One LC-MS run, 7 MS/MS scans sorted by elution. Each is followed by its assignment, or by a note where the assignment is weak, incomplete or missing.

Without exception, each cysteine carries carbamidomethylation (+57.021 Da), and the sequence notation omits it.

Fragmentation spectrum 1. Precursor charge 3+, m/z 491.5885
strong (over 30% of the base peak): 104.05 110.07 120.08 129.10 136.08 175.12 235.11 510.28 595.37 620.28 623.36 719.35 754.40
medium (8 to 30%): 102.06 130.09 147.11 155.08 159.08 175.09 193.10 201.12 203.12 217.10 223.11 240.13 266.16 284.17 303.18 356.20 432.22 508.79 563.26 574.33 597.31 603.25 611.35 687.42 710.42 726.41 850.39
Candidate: ARQPGIMVGMEQR (0.99)
Modified residues: none
Measured neutral mass: 1471.744 Da
Residues whose order the peaks leave open: A1-Q3, P4-G5
Identified fragments: 102.06 (Imm-E); 104.05 (Imm-M); 175.12 (y1+); 303.18 (y2+); 356.20 (b3+); 432.22 (y3+); 510.28 (b5+); 563.26 (y4+); 595.37 (a6+); 603.25 (y5-NH3+); 620.28 (y5+); 623.36 (b6+); 719.35 (y6+); 726.41 (a7+); 754.40 (b7+); 850.39 (y7+)

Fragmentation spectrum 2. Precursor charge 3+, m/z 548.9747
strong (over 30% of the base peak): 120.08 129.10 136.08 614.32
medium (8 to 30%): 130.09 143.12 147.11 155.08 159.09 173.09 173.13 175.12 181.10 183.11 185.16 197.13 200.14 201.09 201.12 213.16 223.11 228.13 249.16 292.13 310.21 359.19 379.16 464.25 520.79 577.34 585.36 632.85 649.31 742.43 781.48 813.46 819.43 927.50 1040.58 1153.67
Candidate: LSYQILNAKPENVR (0.99)
Modified residues: none
Taxon: Phaeodactylum tricornutum
Measured neutral mass: 1643.902 Da
Residues whose order the peaks leave open: L1-S2, Y3-Q4, A8-K9, P10-V13
Identified fragments: 136.08 (Imm-Y); 173.13 (a2+); 175.12 (y1+); 183.11 (b2-H2O+); 200.14 (internal AK); 201.12 (b2+); 228.13 (internal LN); 292.13 (internal YQ); 379.16 (internal SYQ); 464.25 (y8++); 520.79 (y9++); 577.34 (y10++); 614.32 (y5+); 632.85 (y11-NH3++); 813.46 (y7+); 927.50 (y8+); 1040.58 (y9+); 1153.67 (y10+)

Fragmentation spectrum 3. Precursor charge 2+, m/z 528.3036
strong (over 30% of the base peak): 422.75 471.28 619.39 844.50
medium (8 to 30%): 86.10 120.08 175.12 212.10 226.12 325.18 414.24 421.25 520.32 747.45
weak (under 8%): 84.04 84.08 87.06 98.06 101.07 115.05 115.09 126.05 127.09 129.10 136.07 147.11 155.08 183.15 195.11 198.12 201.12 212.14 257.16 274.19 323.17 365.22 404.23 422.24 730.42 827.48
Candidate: GGPPQVVFVR (0.99)
Modified residues: none
Taxon: Phaeodactylum tricornutum
Measured neutral mass: 1054.593 Da
Residues whose order the peaks leave open: none
Identified fragments: 84.04 (Imm-Q-NH3); 87.06 (a2+); 101.07 (Imm-Q); 115.05 (b2+); 120.08 (Imm-F); 127.09 (internal GP-CO); 155.08 (internal GP); 175.12 (y1+); 195.11 (internal PP); 198.12 (internal PQ-CO); 212.10 (b3+); 226.12 (internal PQ); 257.16 (y2-NH3+); 274.19 (y2+); 323.17 (internal PPQ); 325.18 (internal PQV); 404.23 (y3-NH3+); 414.24 (y7-NH3++); 421.25 (y3+); 422.75 (y7++); 471.28 (y8++); 520.32 (y4+); 619.39 (y5+); 730.42 (y6-NH3+); 747.45 (y6+); 827.48 (y7-NH3+); 844.50 (y7+)

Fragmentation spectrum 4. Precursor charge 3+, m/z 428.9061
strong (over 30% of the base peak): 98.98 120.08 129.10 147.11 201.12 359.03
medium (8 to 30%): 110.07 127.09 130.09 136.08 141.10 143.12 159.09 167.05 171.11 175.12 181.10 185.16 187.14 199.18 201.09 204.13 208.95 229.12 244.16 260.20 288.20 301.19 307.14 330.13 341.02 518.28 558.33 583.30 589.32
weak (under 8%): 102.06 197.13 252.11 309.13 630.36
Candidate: DLKPELAEELK (0.99)
Modified residues: none
Taxon: Phaeodactylum tricornutum
Measured neutral mass: 1283.696 Da
Residues whose order the peaks leave open: D1-L2, K3-E5
Identified fragments: 102.06 (Imm-E); 129.10 (y1-H2O+); 130.09 (y1-NH3+); 147.11 (y1+); 201.12 (a2+); 229.12 (b2+); 260.20 (y2+); 518.28 (y4+); 583.30 (b5+); 589.32 (y5+)

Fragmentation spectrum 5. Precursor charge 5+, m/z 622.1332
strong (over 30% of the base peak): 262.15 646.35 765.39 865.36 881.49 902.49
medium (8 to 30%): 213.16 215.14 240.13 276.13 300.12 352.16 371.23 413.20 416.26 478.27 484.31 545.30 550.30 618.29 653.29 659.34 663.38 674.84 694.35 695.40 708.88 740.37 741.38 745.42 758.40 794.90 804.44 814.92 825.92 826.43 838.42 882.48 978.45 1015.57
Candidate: LKPSDLVGTNKESYLILEKLPDEFDSR (0.60)
Measured neutral mass: 3105.630 Da
Identified fragments: 262.15 (y2+); 300.12 (internal PSD); 371.23 (internal LEK); 413.20 (internal PSDL); 484.31 (internal ILEK); 618.29 (y10++); 653.29 (y5+); 674.84 (y11++); 814.92 (b15-NH3++); 865.36 (y7+); 978.45 (y8+)

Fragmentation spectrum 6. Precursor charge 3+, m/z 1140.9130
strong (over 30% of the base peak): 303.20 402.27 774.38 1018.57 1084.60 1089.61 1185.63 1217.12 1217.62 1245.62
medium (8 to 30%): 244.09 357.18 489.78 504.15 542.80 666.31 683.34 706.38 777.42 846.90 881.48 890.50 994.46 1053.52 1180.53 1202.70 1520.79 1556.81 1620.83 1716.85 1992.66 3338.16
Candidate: DQLIVHALQALTGCVSGDDELTPDNGSIVVVGK (0.90)
Modified residues: only the fixed ones
Taxon: Phaeodactylum tricornutum
Measured neutral mass: 3419.717 Da
Residues whose order the peaks leave open: D1-Q2, I4-H6, T12-C14, V15-L21, D24-V29, V31-K33
Identified fragments: 244.09 (b2+); 303.20 (y3+); 357.18 (b3+); 402.27 (y4+); 542.80 (y11++); 706.38 (b6+); 777.42 (b7+); 890.50 (b8+); 1018.57 (b9+); 1084.60 (y11+); 1089.61 (b10+); 1185.63 (y12+); 1202.70 (b11+); 1217.62 (b23++); 1520.79 (b14+)

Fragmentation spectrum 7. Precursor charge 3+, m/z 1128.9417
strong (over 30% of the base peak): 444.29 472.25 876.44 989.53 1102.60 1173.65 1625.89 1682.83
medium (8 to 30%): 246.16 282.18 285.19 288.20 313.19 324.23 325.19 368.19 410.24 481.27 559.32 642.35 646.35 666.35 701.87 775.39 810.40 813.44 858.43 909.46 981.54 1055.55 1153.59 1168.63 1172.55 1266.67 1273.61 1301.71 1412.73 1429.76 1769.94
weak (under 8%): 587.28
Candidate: LVDNPLDAAPFLPLLLPALQTNAESIADPEAR (0.90)
Modified residues: none
Taxon: Phaeodactylum tricornutum
Measured neutral mass: 3383.803 Da
Residues whose order the peaks leave open: L1-A9, P10-F11, P13-L16, P17-T21, N22-E24, S25-A27, P29-E30, A31-R32
Identified fragments: 246.16 (y2+); 282.18 (internal LPA); 324.23 (internal LPL); 325.19 (internal NPL); 410.24 (internal PALQ); 472.25 (y4+); 587.28 (y5+); 858.43 (y8+); 909.46 (b9+); 1153.59 (b11+); 1172.55 (y11+); 1266.67 (b12+); 1682.83 (y16+)
Another precursor seems to contribute: AAGISVLEQWLYAAAAGSPVQQALLTESDGVLR, 3+, precursor 1128.93. Ions: 288.20 (y2+); 313.19 (b4+); 444.29 (y4+); 559.32 (y5+); 646.35 (y6+); 775.39 (y7+); 876.44 (y8+); 989.53 (y9+); 1055.55 (b10+); 1102.60 (y10+); 1168.63 (b11+); 1173.65 (y11+); 1301.71 (y12+); 1429.76 (y13+); 1625.89 (y15+); 1769.94 (y17+)

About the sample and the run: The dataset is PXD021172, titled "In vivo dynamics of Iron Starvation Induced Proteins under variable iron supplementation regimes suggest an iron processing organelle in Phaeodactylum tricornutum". Taxonomy: Phaeodactylum tricornutum. The sample: material: cells. The enzyme used for digestion was trypsin. Instrument | Q Exactive Plus.